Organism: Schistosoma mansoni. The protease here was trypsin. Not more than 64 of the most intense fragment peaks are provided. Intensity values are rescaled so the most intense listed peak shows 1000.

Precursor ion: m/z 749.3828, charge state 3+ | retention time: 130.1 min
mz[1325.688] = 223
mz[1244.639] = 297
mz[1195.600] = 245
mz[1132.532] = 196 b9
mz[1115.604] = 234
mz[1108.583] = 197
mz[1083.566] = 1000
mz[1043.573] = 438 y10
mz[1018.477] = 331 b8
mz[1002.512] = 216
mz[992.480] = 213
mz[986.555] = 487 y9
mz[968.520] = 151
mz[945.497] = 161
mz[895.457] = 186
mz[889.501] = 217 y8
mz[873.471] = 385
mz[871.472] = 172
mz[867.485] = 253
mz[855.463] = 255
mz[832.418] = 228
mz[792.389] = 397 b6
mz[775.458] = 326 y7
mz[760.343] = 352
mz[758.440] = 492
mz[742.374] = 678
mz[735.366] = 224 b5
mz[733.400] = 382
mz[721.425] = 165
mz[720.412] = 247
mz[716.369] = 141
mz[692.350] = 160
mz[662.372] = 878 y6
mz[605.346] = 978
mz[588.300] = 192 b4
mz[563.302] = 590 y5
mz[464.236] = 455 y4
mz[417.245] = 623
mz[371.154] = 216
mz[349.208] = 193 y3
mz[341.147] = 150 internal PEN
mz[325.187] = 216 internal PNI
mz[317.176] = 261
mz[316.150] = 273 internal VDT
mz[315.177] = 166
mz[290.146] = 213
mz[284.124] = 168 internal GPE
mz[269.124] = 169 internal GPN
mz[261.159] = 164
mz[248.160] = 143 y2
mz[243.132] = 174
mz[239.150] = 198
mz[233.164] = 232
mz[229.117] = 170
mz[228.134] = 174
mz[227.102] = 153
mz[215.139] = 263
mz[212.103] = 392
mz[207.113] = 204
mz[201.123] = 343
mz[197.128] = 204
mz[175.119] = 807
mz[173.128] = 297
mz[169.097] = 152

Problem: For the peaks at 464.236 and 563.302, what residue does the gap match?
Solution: The residue matching the gap of 99.066 is valine (V), residue mass 99.068.

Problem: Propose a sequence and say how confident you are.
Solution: KLWC[Carbamidomethyl]FGPENAGPNIVVDTTK
Estimated confidence: 0.99

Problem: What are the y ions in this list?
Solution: y2, y3, y4, y5, y6, y7, y8, y9 and y10.

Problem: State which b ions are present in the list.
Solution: b4, b5, b6, b8 and b9.